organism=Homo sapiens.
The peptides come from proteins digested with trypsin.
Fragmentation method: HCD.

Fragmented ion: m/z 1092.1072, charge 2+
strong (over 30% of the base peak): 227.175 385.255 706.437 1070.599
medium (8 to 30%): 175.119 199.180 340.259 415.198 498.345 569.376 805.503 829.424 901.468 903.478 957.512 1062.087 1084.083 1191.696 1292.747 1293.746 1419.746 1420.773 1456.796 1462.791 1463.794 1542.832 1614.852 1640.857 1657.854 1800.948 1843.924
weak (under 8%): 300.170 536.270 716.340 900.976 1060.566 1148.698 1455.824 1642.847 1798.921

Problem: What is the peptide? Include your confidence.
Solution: LIIWDSYTTNK[Carbamyl]VHAIPLR (prob. 0.90) / [Carbamyl]-LIIWDSYTTNKVHAIPLR (prob. 0.05)
Too few site-determining ions to place the modification firmly.

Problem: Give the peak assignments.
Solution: y(1) at 175.119, a(2) at 199.180, b(2) at 227.175, internal IW at 300.170, b(3) at 340.259, y(3) at 385.255, internal IWD at 415.198, y(4) at 498.345, y(5) at 569.376, y(6) at 706.437, y(7) at 805.503, y(14)(2+) at 829.424, y(10) at 1191.696, y(11) at 1292.747, y(11)+i at 1293.746, y(12) at 1455.824, y(13) at 1542.832, b(13) at 1614.852, y(14)-NH3 at 1640.857, y(14) at 1657.854, b(15) at 1798.921, y(15) at 1843.924